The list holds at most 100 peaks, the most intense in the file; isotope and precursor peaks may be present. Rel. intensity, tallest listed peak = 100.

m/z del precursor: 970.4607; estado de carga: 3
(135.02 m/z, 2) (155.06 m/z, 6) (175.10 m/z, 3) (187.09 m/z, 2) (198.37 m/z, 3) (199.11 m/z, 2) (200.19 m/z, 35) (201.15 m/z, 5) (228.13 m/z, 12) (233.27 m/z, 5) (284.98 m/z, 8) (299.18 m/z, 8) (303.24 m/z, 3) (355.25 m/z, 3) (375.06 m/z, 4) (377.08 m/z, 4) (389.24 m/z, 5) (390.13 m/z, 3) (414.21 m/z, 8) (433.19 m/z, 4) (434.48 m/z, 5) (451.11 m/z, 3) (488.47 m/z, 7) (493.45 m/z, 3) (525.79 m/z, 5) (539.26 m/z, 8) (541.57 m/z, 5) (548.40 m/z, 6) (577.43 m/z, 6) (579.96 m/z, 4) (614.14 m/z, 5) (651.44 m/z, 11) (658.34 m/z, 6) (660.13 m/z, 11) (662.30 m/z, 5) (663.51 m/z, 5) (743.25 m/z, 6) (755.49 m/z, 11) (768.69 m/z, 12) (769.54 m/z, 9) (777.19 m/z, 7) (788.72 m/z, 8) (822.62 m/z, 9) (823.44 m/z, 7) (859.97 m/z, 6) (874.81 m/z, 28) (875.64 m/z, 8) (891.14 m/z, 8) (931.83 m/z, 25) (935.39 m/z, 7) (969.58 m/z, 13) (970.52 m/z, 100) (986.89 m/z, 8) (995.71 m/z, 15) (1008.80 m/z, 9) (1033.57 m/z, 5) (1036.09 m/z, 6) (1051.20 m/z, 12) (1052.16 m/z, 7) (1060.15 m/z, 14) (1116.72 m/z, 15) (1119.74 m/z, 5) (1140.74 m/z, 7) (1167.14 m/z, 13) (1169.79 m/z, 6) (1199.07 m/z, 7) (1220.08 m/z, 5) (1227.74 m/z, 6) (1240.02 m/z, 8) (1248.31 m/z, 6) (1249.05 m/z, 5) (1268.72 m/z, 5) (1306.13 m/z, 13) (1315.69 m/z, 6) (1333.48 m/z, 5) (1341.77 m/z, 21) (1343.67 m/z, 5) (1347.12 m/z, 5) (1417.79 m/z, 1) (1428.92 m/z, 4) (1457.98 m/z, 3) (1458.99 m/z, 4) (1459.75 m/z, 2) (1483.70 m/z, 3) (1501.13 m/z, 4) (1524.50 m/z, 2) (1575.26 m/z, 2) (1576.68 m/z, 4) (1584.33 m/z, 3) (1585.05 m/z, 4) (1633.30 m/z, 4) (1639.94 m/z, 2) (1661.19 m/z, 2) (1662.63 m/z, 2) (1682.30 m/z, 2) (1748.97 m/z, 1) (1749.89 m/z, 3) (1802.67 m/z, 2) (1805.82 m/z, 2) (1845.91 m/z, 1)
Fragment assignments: y1 +R (175.10) | y3 +SL (375.06) | y4 +L (488.47) | y5 +Y (651.44) | y11 (1315.69) | y13 +C(cam)T (1576.68) | y15 +GD (1748.97) | y15++ (874.81) | y16++ +I (931.83) | y17++ +Q (995.71) | y18++ +E (1060.15) | y19++ +L (1116.72) | y20++ +T (1167.14) | y21++ +Y (1249.05) | y22++ +D (1306.13) | y23++ +A (1341.77) | b2 +(cam)-AV (228.13) | b3 +A (299.18) | b4 +D (414.21) | b5 +Y (577.43) | b12 (1333.48) | y18-H2O++ (1051.20) | a2 (200.19) | y13++ or b14-H2O++ (788.72) | y17-H2O++ or y17-NH3++ (986.89)
Interpretation: (cam)-AVADYTLEQIGDC(cam)TGNQEHVYLSLR
Confidence: 55%
Also possible: -
Observed mass: 2908.360 Da

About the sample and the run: organism=Danio rerio. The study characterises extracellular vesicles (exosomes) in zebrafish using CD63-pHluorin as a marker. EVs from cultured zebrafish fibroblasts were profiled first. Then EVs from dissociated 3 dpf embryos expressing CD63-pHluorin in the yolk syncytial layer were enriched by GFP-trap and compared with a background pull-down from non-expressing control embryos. Experimental condition: material: extracellular vesicles. The sample was digested using trypsin. Mass spectrometer LTQ Orbitrap, fragmentation HCD. Low-resolution MS/MS; allow 0.5 m/z on fragment masses.